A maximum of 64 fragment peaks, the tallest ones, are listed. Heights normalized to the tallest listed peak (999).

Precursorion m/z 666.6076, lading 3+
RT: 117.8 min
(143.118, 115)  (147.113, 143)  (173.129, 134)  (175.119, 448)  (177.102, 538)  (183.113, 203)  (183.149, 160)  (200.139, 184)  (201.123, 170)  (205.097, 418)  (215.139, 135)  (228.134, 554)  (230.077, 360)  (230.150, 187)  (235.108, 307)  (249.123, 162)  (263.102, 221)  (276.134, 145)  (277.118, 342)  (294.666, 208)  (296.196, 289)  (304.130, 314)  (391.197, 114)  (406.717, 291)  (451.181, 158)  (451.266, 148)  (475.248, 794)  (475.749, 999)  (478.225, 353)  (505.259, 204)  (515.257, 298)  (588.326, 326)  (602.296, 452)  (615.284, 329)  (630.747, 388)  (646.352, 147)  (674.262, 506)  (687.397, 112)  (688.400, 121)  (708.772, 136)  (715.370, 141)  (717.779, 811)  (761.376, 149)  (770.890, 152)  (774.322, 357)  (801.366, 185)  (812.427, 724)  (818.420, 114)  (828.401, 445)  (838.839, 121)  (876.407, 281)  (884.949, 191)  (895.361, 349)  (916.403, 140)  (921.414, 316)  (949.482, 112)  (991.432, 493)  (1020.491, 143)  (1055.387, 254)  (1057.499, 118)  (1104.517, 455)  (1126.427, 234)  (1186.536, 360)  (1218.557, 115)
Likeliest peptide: SSFELSSGGDDDWHSSER (prob. 99%)
PTMs: none
Precursor error: -1.3 ppm
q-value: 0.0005
Measured neutral mass: 1996.801 Da
Order not fixed by the main ion series: S1-F3, G8-D12, S16-E17
Peaks accounted for: 175.119 y1+; 230.077 GGD internal; 304.130 b3-H2O+; 391.197 y3+; 451.181 b4+; 478.225 y4+; 615.284 y5+; 630.747 y11++; 674.262 y12++; 708.772 y13-H2O++; 717.779 y13++; 774.322 y14++; 801.366 y6+; 838.839 y15++

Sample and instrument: Digestion of the proteins employed trypsin. Spectra were recorded on Q Exactive using HCD fragmentation.